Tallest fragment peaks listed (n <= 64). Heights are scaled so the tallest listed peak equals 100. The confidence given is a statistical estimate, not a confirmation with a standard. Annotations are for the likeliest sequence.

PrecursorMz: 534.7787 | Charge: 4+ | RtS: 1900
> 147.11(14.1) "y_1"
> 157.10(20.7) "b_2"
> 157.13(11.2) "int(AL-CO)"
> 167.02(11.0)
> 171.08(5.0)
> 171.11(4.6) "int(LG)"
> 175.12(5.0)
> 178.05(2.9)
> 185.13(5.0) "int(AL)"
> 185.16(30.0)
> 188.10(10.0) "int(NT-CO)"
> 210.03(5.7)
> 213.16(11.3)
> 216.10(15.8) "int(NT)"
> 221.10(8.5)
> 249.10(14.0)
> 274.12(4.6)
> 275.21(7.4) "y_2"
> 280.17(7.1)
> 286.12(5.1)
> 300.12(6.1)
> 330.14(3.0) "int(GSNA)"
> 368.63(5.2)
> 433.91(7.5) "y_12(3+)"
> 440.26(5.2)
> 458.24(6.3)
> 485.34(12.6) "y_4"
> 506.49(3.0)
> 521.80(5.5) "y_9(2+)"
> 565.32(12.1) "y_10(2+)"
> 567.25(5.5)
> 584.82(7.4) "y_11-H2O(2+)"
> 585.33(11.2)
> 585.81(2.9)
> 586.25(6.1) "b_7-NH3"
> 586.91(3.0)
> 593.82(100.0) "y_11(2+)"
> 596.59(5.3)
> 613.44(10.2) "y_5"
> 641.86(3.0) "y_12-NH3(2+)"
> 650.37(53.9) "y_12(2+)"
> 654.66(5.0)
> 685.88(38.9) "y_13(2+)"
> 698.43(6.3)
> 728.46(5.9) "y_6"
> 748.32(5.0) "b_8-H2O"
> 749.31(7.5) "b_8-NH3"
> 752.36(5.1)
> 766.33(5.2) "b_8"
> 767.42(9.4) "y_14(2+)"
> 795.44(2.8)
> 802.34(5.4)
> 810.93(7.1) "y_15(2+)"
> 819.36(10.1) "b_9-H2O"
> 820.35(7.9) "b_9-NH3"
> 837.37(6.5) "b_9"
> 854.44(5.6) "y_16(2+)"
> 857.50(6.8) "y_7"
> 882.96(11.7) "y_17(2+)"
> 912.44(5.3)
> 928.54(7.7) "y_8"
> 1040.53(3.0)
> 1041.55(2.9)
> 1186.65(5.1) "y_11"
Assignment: GVNTGSSYALGSNAEDKPIKK (secure)
PTMs: none | Molecular formula: C91H150N26O33 | Monoisotopic mass: 2135.0859 Da | Matched intensity: 69% | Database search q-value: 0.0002 | From protein: Zinc finger protein 480 (ZNF480, Q8WV37) | Taxon: Homo sapiens | Order not fixed by the main ion series: G1-V2, N3-T4, P18-I19

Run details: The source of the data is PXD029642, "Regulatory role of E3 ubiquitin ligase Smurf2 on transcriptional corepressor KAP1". In terms of species, the sample is from Homo sapiens. Sample details: strain: HEK293T; material: cells; genotype: FLAG-KAP1 overexpression. Proteins were cut into peptides with trypsin. Instrument = Q Exactive; fragmentation = HCD.